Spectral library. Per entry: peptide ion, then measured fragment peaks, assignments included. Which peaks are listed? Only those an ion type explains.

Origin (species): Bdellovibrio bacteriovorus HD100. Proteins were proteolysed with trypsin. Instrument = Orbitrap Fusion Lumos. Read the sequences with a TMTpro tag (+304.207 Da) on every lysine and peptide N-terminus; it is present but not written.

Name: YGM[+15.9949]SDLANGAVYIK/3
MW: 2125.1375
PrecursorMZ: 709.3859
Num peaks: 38
136.075 11 immonium Y
228.134 3 internal-GAV
235.144 6 internal-VY-CO
243.108 15 internal-ANG
263.138 3 internal-VY
305.214 7 tag ion
342.176 3 internal-NGAV
356.193 4 internal-LANG
451.319 100 y1
468.277 15 b1
525.298 14 b2
564.403 70 y2
672.334 20 b3
727.466 91 y3
759.364 6 b4
810.392 17 b5-CH4SO
826.534 28 y4
856.381 3 b5-H2O
874.392 79 b5
897.569 3 y5
923.477 7 b6-CH4SO
954.593 3 y6
959.480 4 a6
987.477 26 b6
994.515 7 b7-CH4SO
1030.513 2 a7
1040.508 2 b7-H2O
1058.514 20 b7
1068.639 3 y7
1108.558 2 b8-CH4SO
1165.576 2 b9-CH4SO
1172.561 4 b8
1229.578 4 b9
1236.614 5 b10-CH4SO
1272.618 2 a10
1283.589 6 b10-NH3
1300.618 6 b10
1399.689 2 b11
Match confidence: 99%

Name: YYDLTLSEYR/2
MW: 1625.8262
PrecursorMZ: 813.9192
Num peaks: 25
305.213 15 tag ion
321.156 16 y2-NH3
330.166 4 internal-DLT
338.182 62 y2
440.283 17 a1
467.223 5 y3
468.277 24 b1
554.255 11 y4
631.341 10 b2
667.340 7 y5
746.367 44 b3
751.360 4 y6-NH3
768.385 8 y6
804.912 14 prec-H2O^2+
859.450 27 b4
863.463 7 y7-H2O
881.471 100 y7
942.485 8 b5-H2O
960.497 23 b5
996.496 10 y8
1073.579 8 b6
1141.555 4 y9-H2O
1142.601 5 b7-H2O
1159.556 27 y9
1289.652 9 b8
Match confidence: 99%